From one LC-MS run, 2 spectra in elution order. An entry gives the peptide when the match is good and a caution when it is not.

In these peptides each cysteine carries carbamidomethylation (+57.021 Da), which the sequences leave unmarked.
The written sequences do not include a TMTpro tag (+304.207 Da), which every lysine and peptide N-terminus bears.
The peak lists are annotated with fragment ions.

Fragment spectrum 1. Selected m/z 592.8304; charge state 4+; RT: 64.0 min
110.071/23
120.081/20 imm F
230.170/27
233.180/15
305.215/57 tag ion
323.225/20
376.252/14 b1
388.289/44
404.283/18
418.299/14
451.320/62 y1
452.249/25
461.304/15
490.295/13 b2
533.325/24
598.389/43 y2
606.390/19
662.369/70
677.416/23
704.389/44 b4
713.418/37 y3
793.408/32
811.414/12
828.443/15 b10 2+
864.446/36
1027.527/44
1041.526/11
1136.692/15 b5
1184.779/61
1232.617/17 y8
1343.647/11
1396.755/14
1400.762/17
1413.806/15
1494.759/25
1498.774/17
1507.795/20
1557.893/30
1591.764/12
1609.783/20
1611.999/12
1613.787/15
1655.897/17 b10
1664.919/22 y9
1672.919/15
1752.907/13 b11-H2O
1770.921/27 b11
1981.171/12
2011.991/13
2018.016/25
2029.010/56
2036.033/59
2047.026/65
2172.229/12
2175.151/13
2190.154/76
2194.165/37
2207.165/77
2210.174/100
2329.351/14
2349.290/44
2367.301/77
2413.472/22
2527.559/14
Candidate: ANVDKPGLVDDFK, carrying a calcium ion in place of two protons (+37.947 Da) at an undetermined site (90%)

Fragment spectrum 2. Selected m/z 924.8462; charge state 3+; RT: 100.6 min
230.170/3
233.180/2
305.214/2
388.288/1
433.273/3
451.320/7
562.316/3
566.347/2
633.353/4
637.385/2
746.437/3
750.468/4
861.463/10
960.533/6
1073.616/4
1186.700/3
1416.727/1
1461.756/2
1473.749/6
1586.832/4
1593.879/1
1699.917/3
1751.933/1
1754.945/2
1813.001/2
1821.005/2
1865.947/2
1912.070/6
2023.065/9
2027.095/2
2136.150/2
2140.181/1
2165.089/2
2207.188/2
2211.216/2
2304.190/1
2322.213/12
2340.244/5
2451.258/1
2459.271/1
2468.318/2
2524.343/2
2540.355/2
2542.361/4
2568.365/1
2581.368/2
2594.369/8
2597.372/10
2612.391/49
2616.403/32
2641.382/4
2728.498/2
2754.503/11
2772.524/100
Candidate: unidentified

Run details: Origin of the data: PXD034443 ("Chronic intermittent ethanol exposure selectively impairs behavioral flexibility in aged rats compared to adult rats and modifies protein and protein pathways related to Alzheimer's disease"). The sample derives from Rattus norvegicus. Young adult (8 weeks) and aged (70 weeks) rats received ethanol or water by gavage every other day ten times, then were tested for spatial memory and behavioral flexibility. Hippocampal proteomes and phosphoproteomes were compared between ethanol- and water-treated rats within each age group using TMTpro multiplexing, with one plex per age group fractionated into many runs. Experimental condition: material: hippocampus; time: aged (70 weeks old at start); tmt mix: ethanol gavage and water gavage rats; fraction: 4. The digest was prepared with trypsin. Instrument = Q Exactive HF.